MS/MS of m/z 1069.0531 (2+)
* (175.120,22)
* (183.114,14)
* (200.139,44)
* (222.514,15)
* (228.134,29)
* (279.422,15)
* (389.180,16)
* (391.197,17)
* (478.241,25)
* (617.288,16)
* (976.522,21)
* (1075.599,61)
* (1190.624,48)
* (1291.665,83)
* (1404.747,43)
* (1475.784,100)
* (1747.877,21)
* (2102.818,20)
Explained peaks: y1 175.120, a2 200.139, b2 228.134, b3 391.197, y4 478.241, y9 976.522, y10 1075.599, y11 1190.624, y12 1291.665, y13 1404.747, y14 1475.784
ID: NLYDGVALTDVNTALVMTAR (very strong)
Mods: none | Calculated monoisotopic mass: 2136.0885 Da | Matched intensity: 81% | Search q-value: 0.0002 | Residues the ladder does not order: N1-L2, D4-V6, N12-V16, M17-A19

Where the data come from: Digestion of the proteins employed trypsin. How were the spectra acquired? On Q Exactive, using HCD.